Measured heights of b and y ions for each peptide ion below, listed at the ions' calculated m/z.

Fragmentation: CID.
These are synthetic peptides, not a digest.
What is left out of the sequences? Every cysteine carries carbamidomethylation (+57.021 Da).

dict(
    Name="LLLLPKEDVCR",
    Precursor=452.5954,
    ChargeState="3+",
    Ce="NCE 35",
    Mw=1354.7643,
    mz=[565.305, 508.763, 227.175, 621.847, 340.259, 678.288, 678.491, 434.218, 403.695, 549.245, 404.271, 335.150, 806.383, 550.396, 903.435, 461.784, 807.534, 175.119, 339.647, 339.749, 275.126, 168.078, 922.561, 453.344, 217.613],
    abundance=[1.00, 0.10, 0.10, 0.05, 0.03, 0.02, 0.02, 0.01, 0.01, 0.01, 0.01, 0.01, 0.01, 0.01, 0.01, 0.01, 0.01, 0.01, 0.01, 0.01, 0.01, 0.01, 0.01, 0.01, 0.01],
    assignment=["y9(2+)", "y8(2+)", "b2", "y10(2+)", "b3", "y5", "b6", "y3", "y6(2+)", "y4", "b7(2+)", "y2", "y6", "b5", "y7", "b8(2+)", "b7", "y1", "y5(2+)", "b6(2+)", "y4(2+)", "y2(2+)", "b8", "b4", "y3(2+)"]
)

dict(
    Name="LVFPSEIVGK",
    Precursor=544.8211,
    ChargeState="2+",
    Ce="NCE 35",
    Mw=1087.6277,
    mz=[876.483, 438.745, 729.414, 213.160, 360.228, 885.508, 632.361, 365.211, 975.551, 204.134, 786.440, 303.203, 488.279, 416.287, 673.356, 457.281, 942.529],
    abundance=[1.00, 0.87, 0.66, 0.27, 0.16, 0.03, 0.03, 0.03, 0.01, 0.01, 0.01, 0.01, 0.01, 0.01, 0.01, 0.01, 0.01],
    assignment=["y8", "y8(2+)", "y7", "b2", "b3", "b8", "y6", "y7(2+)", "y9", "y2", "b7", "y3", "y9(2+)", "y4", "b6", "b4", "b9"]
)

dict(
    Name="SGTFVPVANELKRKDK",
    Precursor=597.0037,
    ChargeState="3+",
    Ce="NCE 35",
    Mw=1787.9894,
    mz=[772.451, 649.383, 698.917, 589.298, 822.975, 821.949, 492.245, 764.436, 246.108, 546.336, 688.366, 515.804, 787.515, 393.177, 851.486, 674.431, 551.322, 394.261, 759.404, 622.338, 262.140, 916.557, 873.446, 390.235, 1030.600, 273.672, 1002.489, 1101.637, 1297.759, 1399.769],
    abundance=[1.00, 0.96, 0.30, 0.25, 0.23, 0.20, 0.15, 0.11, 0.04, 0.04, 0.04, 0.04, 0.04, 0.04, 0.03, 0.03, 0.03, 0.03, 0.03, 0.02, 0.02, 0.01, 0.01, 0.01, 0.01, 0.01, 0.01, 0.01, 0.01, 0.01],
    assignment=["y13(2+)", "y11(2+)", "y12(2+)", "b6", "y14(2+)", "b15(2+)", "b5", "b14(2+)", "b3", "y4", "b7", "y8(2+)", "y6", "b4", "y15(2+)", "y5", "y9(2+)", "y6(2+)", "b8", "b12(2+)", "y2", "y7", "b9", "y3", "y8", "y4(2+)", "b10", "y9", "y11", "b13"]
)

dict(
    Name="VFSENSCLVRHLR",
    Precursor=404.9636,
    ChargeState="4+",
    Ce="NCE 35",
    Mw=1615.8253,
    mz=[457.570, 506.593, 577.814, 477.277, 247.144, 397.261, 520.793, 340.719, 347.531, 642.336, 318.520, 685.852, 463.219, 577.262, 334.176, 428.559, 291.185, 175.119, 288.203, 265.177, 425.262, 664.294, 443.884, 213.135, 824.324, 665.322, 481.578, 680.431, 581.363, 194.459, 937.408, 142.425],
    abundance=[1.00, 0.43, 0.19, 0.11, 0.10, 0.08, 0.07, 0.05, 0.05, 0.03, 0.03, 0.01, 0.01, 0.01, 0.01, 0.01, 0.01, 0.01, 0.01, 0.01, 0.01, 0.01, 0.01, 0.01, 0.01, 0.01, 0.01, 0.01, 0.01, 0.01, 0.01, 0.01],
    assignment=["y11(3+)", "y12(3+)", "y9(2+)", "y7(2+)", "b2", "y6(2+)", "y8(2+)", "y5(2+)", "y8(3+)", "y10(2+)", "y7(3+)", "y11(2+)", "b4", "b5", "b3", "y10(3+)", "y4(2+)", "y1", "y2", "y6(3+)", "y3", "b6", "b11(3+)", "y3(2+)", "b7", "b11(2+)", "b12(3+)", "y5", "y4", "y4(3+)", "b8", "y3(3+)"]
)

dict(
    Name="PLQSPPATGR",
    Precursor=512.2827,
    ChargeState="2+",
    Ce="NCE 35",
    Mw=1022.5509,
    mz=[598.331, 685.363, 813.421, 339.203, 426.235, 211.144, 407.214, 299.669, 501.278, 463.756, 333.188, 232.140, 523.287, 926.505, 404.225, 691.377, 792.425, 175.119, 343.185, 849.446, 251.143, 620.340],
    abundance=[1.00, 0.98, 0.72, 0.43, 0.40, 0.24, 0.15, 0.13, 0.11, 0.07, 0.05, 0.04, 0.04, 0.03, 0.02, 0.02, 0.02, 0.01, 0.01, 0.01, 0.01, 0.01],
    assignment=["y6", "y7", "y8", "b3", "b4", "b2", "y8(2+)", "y6(2+)", "y5", "y9(2+)", "y3", "y2", "b5", "y9", "y4", "b7", "b8", "y1", "y7(2+)", "b9", "y5(2+)", "b6"]
)

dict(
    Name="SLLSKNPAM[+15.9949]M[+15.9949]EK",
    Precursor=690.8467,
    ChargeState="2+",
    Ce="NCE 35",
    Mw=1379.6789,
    mz=[852.359, 738.316, 590.789, 643.377, 1067.486, 534.247, 529.334, 401.239, 980.454, 641.263, 314.207, 570.226, 423.191, 1234.581, 647.331, 811.467, 958.503, 201.123, 1180.570, 490.731, 617.794, 1105.538, 276.155, 553.273, 406.237, 369.662, 740.430, 426.683, 1293.654, 322.192],
    abundance=[1.00, 0.80, 0.54, 0.52, 0.33, 0.31, 0.21, 0.21, 0.18, 0.10, 0.10, 0.10, 0.10, 0.09, 0.08, 0.07, 0.06, 0.06, 0.06, 0.04, 0.04, 0.04, 0.03, 0.03, 0.02, 0.02, 0.02, 0.01, 0.01, 0.01],
    assignment=["y7", "y6", "y10(2+)", "b6", "y9", "y9(2+)", "b5", "b4", "y8", "y5", "b3", "y4", "y3", "b11", "y11(2+)", "b8", "b9", "b2", "y10", "y8(2+)", "b11(2+)", "b10", "y2", "b10(2+)", "b8(2+)", "y6(2+)", "b7", "y7(2+)", "y11", "b6(2+)"]
)

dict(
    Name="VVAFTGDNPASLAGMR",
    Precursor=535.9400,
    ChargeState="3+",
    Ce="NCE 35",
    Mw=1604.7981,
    mz=[363.181, 634.334, 518.297, 434.218, 704.338, 705.371, 547.302, 306.159, 401.716, 199.144, 175.119, 317.671, 417.250, 274.155, 753.872, 972.479, 270.181, 575.319, 595.285, 804.389, 353.189, 690.346, 182.094, 802.424, 1059.510, 901.441, 916.467, 1031.494],
    abundance=[1.00, 0.80, 0.76, 0.74, 0.50, 0.24, 0.19, 0.10, 0.09, 0.08, 0.07, 0.07, 0.06, 0.05, 0.05, 0.04, 0.04, 0.04, 0.04, 0.04, 0.04, 0.02, 0.02, 0.02, 0.02, 0.01, 0.01, 0.01],
    assignment=["y3", "y6", "b5", "y4", "y14(2+)", "y7", "y5", "y2", "y8(2+)", "b2", "y1", "y6(2+)", "b4", "y5(2+)", "y15(2+)", "b10", "b3", "b6", "y12(2+)", "b8", "y7(2+)", "b7", "y3(2+)", "y8", "b11", "b9", "y9", "y10"]
)

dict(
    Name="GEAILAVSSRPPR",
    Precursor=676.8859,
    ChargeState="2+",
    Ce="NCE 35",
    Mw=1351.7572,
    mz=[583.854, 984.547, 369.224, 798.458, 869.495, 699.390, 491.793, 258.108, 371.193, 654.382, 612.358, 648.375, 555.314, 982.579, 548.335, 435.251, 484.277, 541.304, 1178.653, 525.326, 399.733, 741.414, 589.830, 828.446, 272.172, 350.198, 1095.663, 1081.600, 492.777, 1166.700],
    abundance=[1.00, 0.49, 0.36, 0.14, 0.12, 0.12, 0.12, 0.12, 0.11, 0.10, 0.10, 0.10, 0.09, 0.08, 0.07, 0.05, 0.04, 0.04, 0.04, 0.04, 0.02, 0.02, 0.02, 0.02, 0.01, 0.01, 0.01, 0.01, 0.01, 0.01],
    assignment=["y11(2+)", "b10", "y3", "y7", "y8", "y6", "y9(2+)", "b3", "b4", "b7", "y5", "y12(2+)", "b6", "y9", "y10(2+)", "y8(2+)", "b5", "b11(2+)", "b12", "y4", "y7(2+)", "b8", "b12(2+)", "b9", "y2", "y6(2+)", "y10", "b11", "b10(2+)", "y11"]
)

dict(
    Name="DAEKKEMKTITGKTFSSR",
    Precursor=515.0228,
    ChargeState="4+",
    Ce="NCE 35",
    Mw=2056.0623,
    mz=[730.893, 495.929, 496.251, 452.915, 498.777, 549.301, 480.745, 487.597, 597.299, 349.183, 581.326, 701.346, 666.845, 624.340, 442.235, 538.628, 572.304, 638.334, 299.153, 613.349, 187.071, 587.810, 570.303, 599.313, 678.869, 248.629, 531.268, 832.387, 648.019, 175.095, 175.119, 316.114, 883.463, 416.697, 392.209, 521.280, 807.438, 782.416, 262.151, 743.390, 444.209, 391.711, 354.515, 409.235, 351.177, 725.394, 363.201, 960.482, 1174.614, 261.477, 332.854, 781.416, 295.159, 242.470, 1332.683, 871.485, 1061.530, 278.134, 234.454, 898.467, 996.547, 1097.595, 366.536, 191.439, 1275.661, 971.525, 936.006],
    abundance=[1.00, 0.72, 0.72, 0.66, 0.53, 0.51, 0.51, 0.45, 0.39, 0.33, 0.28, 0.24, 0.24, 0.20, 0.18, 0.18, 0.13, 0.12, 0.11, 0.11, 0.11, 0.10, 0.09, 0.09, 0.07, 0.07, 0.06, 0.06, 0.06, 0.06, 0.06, 0.05, 0.04, 0.04, 0.04, 0.04, 0.04, 0.04, 0.04, 0.04, 0.03, 0.03, 0.03, 0.02, 0.02, 0.02, 0.02, 0.02, 0.01, 0.01, 0.01, 0.01, 0.01, 0.01, 0.01, 0.01, 0.01, 0.01, 0.01, 0.01, 0.01, 0.01, 0.01, 0.01, 0.01, 0.01, 0.01],
    assignment=["b13(2+)", "y13(3+)", "y4", "y12(3+)", "y9(2+)", "y10(2+)", "b8(2+)", "b13(3+)", "y5", "y3", "y15(3+)", "b6", "b12(2+)", "y16(3+)", "y8(2+)", "y14(3+)", "b5", "b11(2+)", "y5(2+)", "y11(2+)", "b2", "b10(2+)", "b15(3+)", "b16(3+)", "y12(2+)", "y4(2+)", "b9(2+)", "b7", "y17(3+)", "y3(2+)", "y1", "b3", "y8", "b7(2+)", "b10(3+)", "b14(3+)", "y14(2+)", "y7", "y2", "y13(2+)", "b4", "y7(2+)", "b9(3+)", "y11(3+)", "b6(2+)", "y6", "y6(2+)", "b8", "b10", "y7(3+)", "y9(3+)", "b14(2+)", "y8(3+)", "y6(3+)", "b12", "y15(2+)", "b9", "b7(3+)", "b6(3+)", "b16(2+)", "y9", "y10", "y10(3+)", "b5(3+)", "b11", "y17(2+)", "y16(2+)"]
)

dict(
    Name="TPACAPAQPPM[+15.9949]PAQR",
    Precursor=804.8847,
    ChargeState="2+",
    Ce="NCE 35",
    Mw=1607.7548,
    mz=[812.408, 1108.557, 797.361, 501.213, 471.267, 1179.594, 1138.502, 940.467, 669.302, 554.782, 715.356, 430.175, 670.316, 754.361, 590.301, 705.834, 1434.650, 894.414, 1339.625, 1011.504, 270.145, 1410.662, 303.178, 1306.592, 406.708, 618.303, 598.265, 374.215, 506.256, 991.467, 470.737, 1235.555],
    abundance=[1.00, 0.91, 0.29, 0.26, 0.19, 0.15, 0.13, 0.12, 0.10, 0.07, 0.06, 0.06, 0.06, 0.05, 0.05, 0.05, 0.05, 0.02, 0.02, 0.02, 0.02, 0.02, 0.02, 0.01, 0.01, 0.01, 0.01, 0.01, 0.01, 0.01, 0.01, 0.01],
    assignment=["y7", "y10", "b8", "b5", "y4", "y11", "b11", "y8", "b7", "y10(2+)", "y6", "b4", "y12(2+)", "y14(2+)", "y11(2+)", "y13(2+)", "b14", "b9", "y12", "y9", "b3", "y13", "y2", "b13", "y7(2+)", "y5", "b6", "y3", "y9(2+)", "b10", "y8(2+)", "b12"]
)

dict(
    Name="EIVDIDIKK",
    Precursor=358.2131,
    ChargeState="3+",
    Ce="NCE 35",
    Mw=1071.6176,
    mz=[366.219, 415.753, 252.163, 308.705, 194.650, 503.319, 457.229, 388.292, 472.295, 147.113, 243.134, 685.340, 275.208, 616.403, 342.202, 570.313, 731.430, 463.763, 138.108, 798.424],
    abundance=[1.00, 0.59, 0.18, 0.15, 0.01, 0.01, 0.01, 0.01, 0.01, 0.01, 0.01, 0.01, 0.01, 0.01, 0.01, 0.01, 0.01, 0.01, 0.01, 0.01],
    assignment=["y6(2+)", "y7(2+)", "y4(2+)", "y5(2+)", "y3(2+)", "y4", "b4", "y3", "y8(2+)", "y1", "b2", "b6", "y2", "y5", "b3", "b5", "y6", "b8(2+)", "y2(2+)", "b7"]
)